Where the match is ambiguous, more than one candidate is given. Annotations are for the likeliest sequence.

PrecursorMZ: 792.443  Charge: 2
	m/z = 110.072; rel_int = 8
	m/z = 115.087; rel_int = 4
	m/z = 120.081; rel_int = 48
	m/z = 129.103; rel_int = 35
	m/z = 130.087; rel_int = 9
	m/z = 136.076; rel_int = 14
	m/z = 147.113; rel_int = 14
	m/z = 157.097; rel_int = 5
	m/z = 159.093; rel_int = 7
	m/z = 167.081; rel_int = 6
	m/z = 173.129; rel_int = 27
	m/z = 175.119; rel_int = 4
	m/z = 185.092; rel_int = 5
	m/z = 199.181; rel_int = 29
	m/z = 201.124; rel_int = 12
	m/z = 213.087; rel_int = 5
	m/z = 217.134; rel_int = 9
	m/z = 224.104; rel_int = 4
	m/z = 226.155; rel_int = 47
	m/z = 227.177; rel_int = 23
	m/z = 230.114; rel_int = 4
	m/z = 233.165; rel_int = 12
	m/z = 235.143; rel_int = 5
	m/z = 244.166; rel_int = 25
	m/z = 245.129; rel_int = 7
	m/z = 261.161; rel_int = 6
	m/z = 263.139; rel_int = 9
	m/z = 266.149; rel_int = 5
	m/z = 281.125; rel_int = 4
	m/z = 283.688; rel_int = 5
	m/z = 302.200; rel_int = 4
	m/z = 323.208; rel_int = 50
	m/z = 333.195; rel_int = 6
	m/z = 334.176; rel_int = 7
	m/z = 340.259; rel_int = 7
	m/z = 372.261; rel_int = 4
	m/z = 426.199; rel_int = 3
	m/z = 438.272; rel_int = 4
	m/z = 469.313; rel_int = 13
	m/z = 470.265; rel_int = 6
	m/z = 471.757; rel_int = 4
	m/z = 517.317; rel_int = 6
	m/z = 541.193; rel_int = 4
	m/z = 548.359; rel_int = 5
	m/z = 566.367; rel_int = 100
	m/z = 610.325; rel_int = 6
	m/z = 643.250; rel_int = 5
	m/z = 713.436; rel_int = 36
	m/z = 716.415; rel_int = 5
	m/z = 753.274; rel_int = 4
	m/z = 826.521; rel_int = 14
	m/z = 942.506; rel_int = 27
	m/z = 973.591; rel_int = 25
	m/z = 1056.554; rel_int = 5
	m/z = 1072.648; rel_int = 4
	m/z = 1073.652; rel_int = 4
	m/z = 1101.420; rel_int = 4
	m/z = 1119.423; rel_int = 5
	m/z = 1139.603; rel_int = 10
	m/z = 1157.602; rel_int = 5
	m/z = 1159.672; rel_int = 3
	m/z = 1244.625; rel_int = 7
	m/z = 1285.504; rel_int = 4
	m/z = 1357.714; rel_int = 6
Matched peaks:
129.103	y1-H2O
199.181	a2
942.506	y8
227.177	b2
147.113	y1
1139.603	y10-H2O
130.087	y1-NH3
340.259	b3
159.093	imm. W
1244.625	y11
1357.714	y12
517.317	y4
610.325	internal PEAQAL
333.195	y2
1056.554	y9
716.415	y6
1157.602	y10
471.757	y8²⁺
426.199	internal PEAQ
Sequence: LILSTNPEAQALWK
Match confidence: near certain
Chemical formula: C73H118N18O21 | Share of listed intensity explained: 27% | Precursor neutral mass: 1582.871 Da | Residues the ladder does not order: P7-E8, A9-Q10, A11-L12

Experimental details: The specimen is from Ursus arctos arctos. Sample details: material: blood plasma (EDTA); extract: 50K MWCO filter permeate. Proteins were subjected to digestion with trypsin. Spectra from Q Exactive HF, fragmentation method HCD.